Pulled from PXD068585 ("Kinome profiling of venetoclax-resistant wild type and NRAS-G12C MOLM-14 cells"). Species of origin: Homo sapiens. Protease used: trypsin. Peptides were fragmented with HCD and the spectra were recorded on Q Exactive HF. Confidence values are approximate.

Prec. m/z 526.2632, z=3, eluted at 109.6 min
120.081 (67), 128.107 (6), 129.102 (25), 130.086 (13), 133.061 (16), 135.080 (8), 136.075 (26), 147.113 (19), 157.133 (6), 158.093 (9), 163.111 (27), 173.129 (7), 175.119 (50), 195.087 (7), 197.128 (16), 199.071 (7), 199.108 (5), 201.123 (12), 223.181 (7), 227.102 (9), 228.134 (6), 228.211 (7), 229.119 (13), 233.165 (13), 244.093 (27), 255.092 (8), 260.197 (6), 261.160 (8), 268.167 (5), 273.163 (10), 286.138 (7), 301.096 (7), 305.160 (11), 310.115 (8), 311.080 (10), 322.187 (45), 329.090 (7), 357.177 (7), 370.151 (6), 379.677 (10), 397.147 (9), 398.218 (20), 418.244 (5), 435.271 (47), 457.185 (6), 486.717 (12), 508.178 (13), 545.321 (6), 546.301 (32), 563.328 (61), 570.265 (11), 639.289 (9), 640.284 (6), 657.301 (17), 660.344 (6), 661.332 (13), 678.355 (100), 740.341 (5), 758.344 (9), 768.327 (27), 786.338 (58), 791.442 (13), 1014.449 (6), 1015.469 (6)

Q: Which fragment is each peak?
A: 120.081: immonium F, 158.093: y1-17, 175.119: y1, 195.087: int(HG), 201.123: int(ID-28), 229.119: int(ID), 233.165: a2, 244.093: int(DQ), 261.160: b2, 305.160: y2-17, 310.115: int(HGD), 322.187: y2, 357.177: int(IDQ), 397.147: int(HGDS), 398.218: b3, 418.244: y3-17, 435.271: y3, 457.185: int(FHGD), 545.321: y4-18, 546.301: y4-17, 563.328: y4, 570.265: b5, 639.289: b6-18, 657.301: b6, 660.344: y5-18, 661.332: y5-17, 678.355: y5, 758.344: a7, 768.327: b7-18, 786.338: b7, 791.442: y6, 1014.449: b9

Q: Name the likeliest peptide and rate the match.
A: LFHGDSEIDQLFR
Estimated confidence: 0.99

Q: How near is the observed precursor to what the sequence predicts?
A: Theoretical m/z = 526.2633, thus error = -0.2 ppm.

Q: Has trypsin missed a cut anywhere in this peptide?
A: The peptide contains none.

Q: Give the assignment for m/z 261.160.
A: The peak at m/z 261.160 is assigned to b2, which represents the first 2 residues (LF), charge 1+.